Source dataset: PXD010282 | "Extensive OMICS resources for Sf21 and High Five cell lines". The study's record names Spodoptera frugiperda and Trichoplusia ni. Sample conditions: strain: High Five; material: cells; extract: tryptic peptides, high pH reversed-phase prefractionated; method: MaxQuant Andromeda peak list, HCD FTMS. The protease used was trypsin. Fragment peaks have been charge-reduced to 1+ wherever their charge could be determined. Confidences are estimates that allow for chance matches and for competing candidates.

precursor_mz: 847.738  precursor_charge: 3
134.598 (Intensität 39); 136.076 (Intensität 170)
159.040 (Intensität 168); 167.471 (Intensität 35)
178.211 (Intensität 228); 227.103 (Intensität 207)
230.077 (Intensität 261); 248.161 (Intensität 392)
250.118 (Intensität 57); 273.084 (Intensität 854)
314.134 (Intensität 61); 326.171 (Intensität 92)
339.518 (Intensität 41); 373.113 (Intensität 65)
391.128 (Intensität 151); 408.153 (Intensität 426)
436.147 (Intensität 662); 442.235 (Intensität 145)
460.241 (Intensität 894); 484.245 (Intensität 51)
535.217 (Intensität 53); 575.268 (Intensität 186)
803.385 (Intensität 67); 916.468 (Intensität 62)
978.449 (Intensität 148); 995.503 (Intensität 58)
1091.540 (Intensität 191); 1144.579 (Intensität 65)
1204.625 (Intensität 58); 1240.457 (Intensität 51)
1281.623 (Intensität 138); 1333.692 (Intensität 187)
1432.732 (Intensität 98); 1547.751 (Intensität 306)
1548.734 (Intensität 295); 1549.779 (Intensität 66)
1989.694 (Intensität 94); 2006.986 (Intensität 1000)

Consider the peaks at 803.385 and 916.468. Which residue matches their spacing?
With a residue mass of 113.084, leucine or isoleucine (L/I) matches the gap of 113.083.

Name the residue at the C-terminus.
Lysine (K)

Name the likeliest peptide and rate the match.
1) [Carbamyl]-DNYVPEVSALEHDIIEVDPDTK	90%

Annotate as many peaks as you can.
{"2006.986": "y18", "460.241": "y4", "273.084": "b2", "436.147": "b3", "408.153": "a3", "248.161": "y2", "227.103": "int PE", "575.268": "y5", "136.076": "immonium Y", "159.040": "b1", "442.235": "y4-H2O", "1281.623": "y11", "326.171": "int VPE", "803.385": "y7", "1144.579": "y10", "916.468": "y8", "314.134": "int PDT", "535.217": "b4"}

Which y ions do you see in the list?
y2, y4, y5, y7, y8, y10, y11 and y18.

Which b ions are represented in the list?
b1, b2, b3 and b4.